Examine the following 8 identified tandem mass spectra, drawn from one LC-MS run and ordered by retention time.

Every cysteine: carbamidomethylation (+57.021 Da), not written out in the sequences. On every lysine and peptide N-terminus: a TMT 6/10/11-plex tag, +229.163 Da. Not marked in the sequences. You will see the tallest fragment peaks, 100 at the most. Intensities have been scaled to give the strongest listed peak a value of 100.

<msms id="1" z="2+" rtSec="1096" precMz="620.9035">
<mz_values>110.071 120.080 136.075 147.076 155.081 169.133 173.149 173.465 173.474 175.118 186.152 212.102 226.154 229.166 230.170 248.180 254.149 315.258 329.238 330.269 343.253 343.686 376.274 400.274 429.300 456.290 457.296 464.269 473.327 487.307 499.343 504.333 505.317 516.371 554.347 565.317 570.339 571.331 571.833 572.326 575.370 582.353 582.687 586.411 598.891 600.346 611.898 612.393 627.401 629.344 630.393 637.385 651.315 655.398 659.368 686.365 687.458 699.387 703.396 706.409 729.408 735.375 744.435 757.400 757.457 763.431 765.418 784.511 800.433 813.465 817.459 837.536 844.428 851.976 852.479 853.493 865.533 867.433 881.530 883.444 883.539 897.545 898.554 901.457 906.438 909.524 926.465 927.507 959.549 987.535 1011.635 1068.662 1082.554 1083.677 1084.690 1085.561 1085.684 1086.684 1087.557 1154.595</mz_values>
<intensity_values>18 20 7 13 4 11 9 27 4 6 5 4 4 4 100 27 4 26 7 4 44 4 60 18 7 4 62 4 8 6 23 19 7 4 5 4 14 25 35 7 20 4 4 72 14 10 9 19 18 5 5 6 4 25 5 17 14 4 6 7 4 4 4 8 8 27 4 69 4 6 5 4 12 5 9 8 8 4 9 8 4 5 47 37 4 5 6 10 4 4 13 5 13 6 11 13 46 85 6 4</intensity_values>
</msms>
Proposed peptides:
1. INPTPLK, probability 0.95
Monoisotopic mass: 1239.7957 Da | Intensity explained: 41%
Assigned peaks: y_1 376.27, y_3 586.41, y_4 687.46, y_5 784.51, y_6 898.55, b_1 343.25, b_2 457.30, b_3 554.35, b_4 655.40, b_6 865.53, y_6-NH3 881.53, b_4-H2O 637.39, a_1 315.26, a_2 429.30, a_4 627.40, a_6 837.54, prec-H2O^2 611.90, prec-NH3^2 612.39, whole tag 230.17
Probably mixed in: GDGLGGASGPVGMAQK, 3+, precursor 620.67. Ions: y_2 504.33, b_4 572.33, y_3 575.37, b_5 629.34, b_6 686.37, y_4 706.41, b_7 757.40, y_5 763.43, b_8 844.43, b_9 901.46, y_7 959.55, b_12 1154.60

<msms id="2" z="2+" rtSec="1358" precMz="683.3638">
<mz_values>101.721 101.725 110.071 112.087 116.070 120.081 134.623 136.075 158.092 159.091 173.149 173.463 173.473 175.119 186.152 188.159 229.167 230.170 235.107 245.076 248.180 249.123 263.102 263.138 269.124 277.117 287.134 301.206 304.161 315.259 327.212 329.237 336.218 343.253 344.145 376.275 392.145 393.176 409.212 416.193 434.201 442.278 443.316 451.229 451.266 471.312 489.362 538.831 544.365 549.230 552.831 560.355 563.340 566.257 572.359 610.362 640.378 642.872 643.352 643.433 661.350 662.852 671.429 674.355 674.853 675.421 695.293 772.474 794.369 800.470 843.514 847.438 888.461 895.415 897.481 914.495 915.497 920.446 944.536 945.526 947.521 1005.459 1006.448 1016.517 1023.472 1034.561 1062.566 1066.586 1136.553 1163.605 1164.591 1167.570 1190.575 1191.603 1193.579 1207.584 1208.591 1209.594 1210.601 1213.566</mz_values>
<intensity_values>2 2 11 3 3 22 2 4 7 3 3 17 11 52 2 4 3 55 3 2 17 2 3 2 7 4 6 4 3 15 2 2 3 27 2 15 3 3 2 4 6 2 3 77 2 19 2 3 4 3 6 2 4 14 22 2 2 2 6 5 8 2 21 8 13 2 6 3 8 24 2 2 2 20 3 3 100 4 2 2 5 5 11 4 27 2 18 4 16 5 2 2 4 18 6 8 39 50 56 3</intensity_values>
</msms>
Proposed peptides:
1. LQTVEDFER, probability 0.99
Monoisotopic mass: 1364.7139 Da | Intensity explained: 62%
Assigned peaks: y_1 175.12, y_2 304.16, y_3 451.23, y_4 566.26, y_5 695.29, y_6 794.37, y_7 895.42, y_8 1023.47, b_1 343.25, b_2 471.31, b_3 572.36, b_4 671.43, b_5 800.47, b_6 915.50, b_7 1062.57, b_8 1191.60, y_1-NH3 158.09, y_2-NH3 287.13, y_3-NH3 434.20, y_4-NH3 549.23, y_8-H2O 1005.46, y_8-NH3 1006.45, b_6-H2O 897.48, a_1 315.26, a_2 443.32, a_3 544.37, a_4 643.43, a_5 772.47, a_8 1163.61, prec-H2O^2 674.36, prec-NH3^2 674.85, internal DF-CO 235.11, internal ED 245.08, internal FE-CO 249.12, internal DF 263.10, internal FE 277.12, internal VED 344.15, internal EDF 392.15, imm. R-NH3 112.09, imm. F 120.08, whole tag 230.17

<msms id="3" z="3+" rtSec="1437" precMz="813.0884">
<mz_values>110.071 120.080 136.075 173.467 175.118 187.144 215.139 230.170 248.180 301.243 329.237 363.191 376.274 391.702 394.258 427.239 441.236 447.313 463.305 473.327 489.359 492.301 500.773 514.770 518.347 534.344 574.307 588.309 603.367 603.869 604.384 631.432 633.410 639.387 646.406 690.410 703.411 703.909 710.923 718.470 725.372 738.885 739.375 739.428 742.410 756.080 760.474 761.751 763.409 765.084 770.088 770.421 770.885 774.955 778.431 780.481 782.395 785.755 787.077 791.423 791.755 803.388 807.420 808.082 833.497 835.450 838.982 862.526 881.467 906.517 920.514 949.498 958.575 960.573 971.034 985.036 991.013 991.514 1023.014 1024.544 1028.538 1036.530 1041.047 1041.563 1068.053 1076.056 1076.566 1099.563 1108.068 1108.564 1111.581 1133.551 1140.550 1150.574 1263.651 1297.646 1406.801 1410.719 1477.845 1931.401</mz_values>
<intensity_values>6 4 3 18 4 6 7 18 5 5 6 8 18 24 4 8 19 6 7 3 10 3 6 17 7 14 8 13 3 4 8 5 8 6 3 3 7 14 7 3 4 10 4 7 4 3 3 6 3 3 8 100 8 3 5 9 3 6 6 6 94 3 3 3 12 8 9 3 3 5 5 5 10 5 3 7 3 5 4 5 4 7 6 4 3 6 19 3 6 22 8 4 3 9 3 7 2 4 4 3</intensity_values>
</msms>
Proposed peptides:
1. VYLLDKTEQQYEM[+15.9949]M[+15.9949]R, probability 0.90
Monoisotopic mass: 2436.2435 Da | Intensity explained: 22%
Assigned peaks: y_1 175.12, b_1 329.24, b_2 492.30, b_4 718.47, b_5 833.50, b_7^2 646.41, b_8^2 710.92, b_9^2 774.96, b_10^2 838.98, b_11^2 920.51, b_12^2 985.04, a_1 301.24, prec-CH4SO^3 791.76, imm. Y 136.08, whole tag 230.17
Probably mixed in: AKELFGTAEAPTELAAK, 3+, precursor 812.14. Ions: y_1 376.27, y_2 447.31, y_3 518.35, y_4 631.43, y_5 760.47, y_7 958.58

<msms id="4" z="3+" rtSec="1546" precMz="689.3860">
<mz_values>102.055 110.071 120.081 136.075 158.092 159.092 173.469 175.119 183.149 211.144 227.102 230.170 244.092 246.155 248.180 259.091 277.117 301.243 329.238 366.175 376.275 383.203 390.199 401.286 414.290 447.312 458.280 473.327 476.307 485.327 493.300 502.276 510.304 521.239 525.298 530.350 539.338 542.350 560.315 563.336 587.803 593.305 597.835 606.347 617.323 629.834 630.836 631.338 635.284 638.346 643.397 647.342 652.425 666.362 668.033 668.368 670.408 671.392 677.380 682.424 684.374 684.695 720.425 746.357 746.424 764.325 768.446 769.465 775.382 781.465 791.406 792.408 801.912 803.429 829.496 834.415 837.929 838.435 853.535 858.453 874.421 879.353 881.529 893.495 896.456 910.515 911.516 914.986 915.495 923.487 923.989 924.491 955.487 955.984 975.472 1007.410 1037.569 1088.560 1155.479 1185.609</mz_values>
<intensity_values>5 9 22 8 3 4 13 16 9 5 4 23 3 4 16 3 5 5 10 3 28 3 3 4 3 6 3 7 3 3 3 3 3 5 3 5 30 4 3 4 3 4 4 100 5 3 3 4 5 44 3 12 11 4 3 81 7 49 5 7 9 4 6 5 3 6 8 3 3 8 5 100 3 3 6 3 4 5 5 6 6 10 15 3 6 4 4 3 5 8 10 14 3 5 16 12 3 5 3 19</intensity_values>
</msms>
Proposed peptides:
1. IAAGEPLPLTQEEIEAR, probability 0.90
Monoisotopic mass: 2065.1258 Da | Intensity explained: 21%
Assigned peaks: y_1 175.12, y_2 246.16, y_5 617.32, y_6 746.36, y_7 874.42, y_8 975.47, y_9 1088.56, y_10 1185.61, y_10^2 593.31, y_14^2 791.41, b_2 414.29, b_3 485.33, b_4 542.35, b_5 671.39, b_6 768.45, b_7 881.53, y_1-NH3 158.09, a_5 643.40, a_7 853.54, imm. E 102.06, whole tag 230.17

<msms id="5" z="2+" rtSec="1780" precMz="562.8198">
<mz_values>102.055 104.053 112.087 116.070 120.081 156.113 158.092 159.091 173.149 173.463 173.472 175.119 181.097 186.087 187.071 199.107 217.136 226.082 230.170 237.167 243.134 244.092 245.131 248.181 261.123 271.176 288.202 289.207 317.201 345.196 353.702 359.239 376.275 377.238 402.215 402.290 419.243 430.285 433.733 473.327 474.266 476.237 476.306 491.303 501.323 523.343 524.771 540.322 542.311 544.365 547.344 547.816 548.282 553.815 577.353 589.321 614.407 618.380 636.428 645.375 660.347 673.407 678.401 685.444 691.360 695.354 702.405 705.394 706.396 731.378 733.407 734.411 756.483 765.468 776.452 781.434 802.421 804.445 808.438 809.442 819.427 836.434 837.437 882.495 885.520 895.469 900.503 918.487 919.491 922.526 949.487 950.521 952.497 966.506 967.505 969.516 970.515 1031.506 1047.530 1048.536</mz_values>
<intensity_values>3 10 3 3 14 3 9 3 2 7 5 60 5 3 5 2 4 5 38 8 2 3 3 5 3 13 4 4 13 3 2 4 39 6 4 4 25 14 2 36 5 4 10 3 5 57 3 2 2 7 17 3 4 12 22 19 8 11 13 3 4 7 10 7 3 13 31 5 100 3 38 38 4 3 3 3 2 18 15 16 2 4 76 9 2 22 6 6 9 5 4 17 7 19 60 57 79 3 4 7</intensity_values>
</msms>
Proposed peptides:
1. SLFEMIR, probability 0.99
Monoisotopic mass: 1123.6263 Da | Intensity explained: 39%
Assigned peaks: y_1 175.12, y_2 288.20, y_3 419.24, y_4 548.28, y_5 695.35, y_6 808.44, b_1 317.20, b_2 430.29, b_3 577.35, b_4 706.40, b_5 837.44, b_6 950.52, y_1-NH3 158.09, y_2-NH3 271.18, y_3-NH3 402.22, b_5-H2O 819.43, a_1 289.21, a_2 402.29, a_4 678.40, a_5 809.44, a_6 922.53, prec-H2O^2 553.82, imm. E 102.06, imm. M 104.05, imm. R-NH3 112.09, imm. F 120.08, whole tag 230.17
Probably mixed in: FVAADANELFK, 3+, precursor 561.65. Ions: y_1 376.28, b_2 476.31, y_2 523.34, b_3 547.34, b_4 618.38, y_3 636.43, b_5 733.41, y_4 765.47, b_6 804.45, b_7 918.49, b_8 1047.53

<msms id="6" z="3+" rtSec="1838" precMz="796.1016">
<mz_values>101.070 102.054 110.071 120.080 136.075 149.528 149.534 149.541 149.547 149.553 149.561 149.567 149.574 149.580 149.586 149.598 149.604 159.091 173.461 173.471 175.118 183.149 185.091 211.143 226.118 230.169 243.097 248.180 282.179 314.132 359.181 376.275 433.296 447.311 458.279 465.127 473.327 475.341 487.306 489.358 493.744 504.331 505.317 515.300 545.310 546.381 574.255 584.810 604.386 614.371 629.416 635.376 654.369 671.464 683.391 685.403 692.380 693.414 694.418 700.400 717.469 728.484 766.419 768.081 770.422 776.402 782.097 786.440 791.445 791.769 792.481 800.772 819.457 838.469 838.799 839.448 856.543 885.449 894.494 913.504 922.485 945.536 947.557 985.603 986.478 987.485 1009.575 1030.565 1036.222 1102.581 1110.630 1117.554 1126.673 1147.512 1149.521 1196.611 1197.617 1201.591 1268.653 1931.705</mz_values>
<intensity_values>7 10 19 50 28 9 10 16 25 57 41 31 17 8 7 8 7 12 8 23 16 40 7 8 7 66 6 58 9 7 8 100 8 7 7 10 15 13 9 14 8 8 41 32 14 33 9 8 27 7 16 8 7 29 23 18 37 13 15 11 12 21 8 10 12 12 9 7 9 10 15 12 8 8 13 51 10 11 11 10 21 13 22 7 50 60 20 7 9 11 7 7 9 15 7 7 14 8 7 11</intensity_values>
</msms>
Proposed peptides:
1. TDVFFM[+15.9949]PIAAQQVM[+15.9949]GIK, probability 0.99
Monoisotopic mass: 2385.2842 Da | Intensity explained: 35%
Assigned peaks: y_1 376.28, y_2 489.36, y_3 546.38, y_4 693.41, y_5 792.48, b_3 545.31, b_4 692.38, b_5 839.45, b_6 986.48, b_8 1196.61, y_4-CH4SO 629.42, y_5-CH4SO 728.48, y_6-CH4SO 856.54, y_9-CH4SO 1126.67, b_6-CH4SO 922.49, internal PIA 282.18, imm. Q 101.07, imm. F 120.08, whole tag 230.17, b_6 isotope 987.49

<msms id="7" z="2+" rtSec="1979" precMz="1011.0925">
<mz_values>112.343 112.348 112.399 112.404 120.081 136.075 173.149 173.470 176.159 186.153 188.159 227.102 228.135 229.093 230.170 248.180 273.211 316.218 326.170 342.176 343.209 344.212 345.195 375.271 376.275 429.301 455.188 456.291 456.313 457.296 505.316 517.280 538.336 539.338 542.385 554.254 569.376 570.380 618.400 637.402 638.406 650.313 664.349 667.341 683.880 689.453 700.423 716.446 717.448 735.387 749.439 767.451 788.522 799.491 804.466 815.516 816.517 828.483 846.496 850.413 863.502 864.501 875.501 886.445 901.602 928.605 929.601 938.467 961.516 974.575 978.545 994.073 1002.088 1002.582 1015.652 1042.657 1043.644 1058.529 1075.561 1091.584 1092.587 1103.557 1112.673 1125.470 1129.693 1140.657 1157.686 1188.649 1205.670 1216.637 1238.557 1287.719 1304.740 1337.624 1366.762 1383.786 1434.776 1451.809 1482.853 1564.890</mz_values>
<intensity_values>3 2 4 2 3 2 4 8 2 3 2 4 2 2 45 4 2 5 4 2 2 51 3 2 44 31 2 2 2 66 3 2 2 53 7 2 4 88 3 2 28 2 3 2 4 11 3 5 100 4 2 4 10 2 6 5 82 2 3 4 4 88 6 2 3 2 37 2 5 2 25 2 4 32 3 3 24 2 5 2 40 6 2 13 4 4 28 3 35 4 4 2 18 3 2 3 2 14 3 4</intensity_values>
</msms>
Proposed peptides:
1. NILFVINNPEVYK, probability 0.99
Monoisotopic mass: 2020.1763 Da | Intensity explained: 87%
Assigned peaks: y_1 376.28, y_2 539.34, y_3 638.41, y_4 767.45, y_5 864.50, y_6 978.55, y_7 1092.59, y_8 1205.67, y_9 1304.74, y_10 1451.81, y_11 1564.89, b_1 344.21, b_2 457.30, b_3 570.38, b_4 717.45, b_5 816.52, b_6 929.60, b_7 1043.64, b_8 1157.69, b_10 1383.79, b_11 1482.85, y_4-H2O 749.44, y_5-H2O 846.50, y_6-NH3 961.52, y_7-NH3 1075.56, y_8-NH3 1188.65, y_9-NH3 1287.72, y_10-NH3 1434.78, b_4-NH3 700.42, b_5-NH3 799.49, b_8-NH3 1140.66, b_10-NH3 1366.76, a_1 316.22, a_2 429.30, a_3 542.39, a_4 689.45, a_5 788.52, a_6 901.60, a_7 1015.65, a_8 1129.69, prec-H2O^2 1002.09, prec-NH3^2 1002.58, internal PE 227.10, internal IN 228.14, internal NN 229.09, internal PEV 326.17, internal INN 342.18, internal NNPE 455.19, imm. F 120.08, imm. Y 136.08, whole tag 230.17

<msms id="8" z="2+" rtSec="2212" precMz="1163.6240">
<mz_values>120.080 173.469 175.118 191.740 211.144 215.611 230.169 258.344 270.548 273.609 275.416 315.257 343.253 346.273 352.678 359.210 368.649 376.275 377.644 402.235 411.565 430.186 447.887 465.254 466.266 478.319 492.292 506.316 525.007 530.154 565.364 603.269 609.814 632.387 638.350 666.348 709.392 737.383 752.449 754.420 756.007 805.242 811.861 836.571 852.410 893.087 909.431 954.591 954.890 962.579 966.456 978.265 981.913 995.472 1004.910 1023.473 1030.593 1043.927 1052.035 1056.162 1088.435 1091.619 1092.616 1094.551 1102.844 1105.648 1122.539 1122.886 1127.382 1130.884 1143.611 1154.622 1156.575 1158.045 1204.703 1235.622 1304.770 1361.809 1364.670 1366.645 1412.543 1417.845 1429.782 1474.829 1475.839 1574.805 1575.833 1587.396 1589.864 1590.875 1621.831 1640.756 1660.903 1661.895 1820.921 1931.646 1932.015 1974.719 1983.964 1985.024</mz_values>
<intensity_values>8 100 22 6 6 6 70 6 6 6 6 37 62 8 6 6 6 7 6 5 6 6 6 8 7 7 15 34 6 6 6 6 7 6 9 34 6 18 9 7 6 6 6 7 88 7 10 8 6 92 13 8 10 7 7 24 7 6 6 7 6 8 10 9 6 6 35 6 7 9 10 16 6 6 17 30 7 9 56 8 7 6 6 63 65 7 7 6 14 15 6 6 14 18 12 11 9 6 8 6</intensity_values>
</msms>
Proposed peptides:
1. LYCADGGGVLEPIFIGFLR, probability 0.99
Monoisotopic mass: 2325.2394 Da | Intensity explained: 65%
Assigned peaks: y_1 175.12, y_4 492.29, y_6 752.45, y_8 962.58, y_9 1091.62, y_10 1204.70, y_14 1474.83, y_15 1589.86, y_16 1660.90, y_17 1820.92, b_1 343.25, b_2 506.32, b_3 666.35, b_4 737.38, b_5 852.41, b_6 909.43, b_7 966.46, b_8 1023.47, b_9 1122.54, b_10 1235.62, b_11 1364.67, b_13 1574.81, a_1 315.26, a_2 478.32, a_3 638.35, a_4 709.39, a_8 995.47, a_9 1094.55, prec-H2O^2 1154.62, internal PI 211.14, imm. F 120.08, whole tag 230.17, y_9 isotope 1092.62, y_14 isotope 1475.84, y_15 isotope 1590.88, y_16 isotope 1661.90

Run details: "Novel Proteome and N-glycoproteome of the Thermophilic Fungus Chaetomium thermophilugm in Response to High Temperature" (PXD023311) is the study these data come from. The origin of the sample is Thermochaetoides thermophila. The sample: strain: CGMCC 3.17990; material: mycelium; medium: CCM medium; time: 3 days growth; temperature: 30, 50 and 55 °C mixed in one TMT set; fraction: 5. The digest was prepared with trypsin. Recorded with HCD fragmentation (instrument: Q Exactive Plus).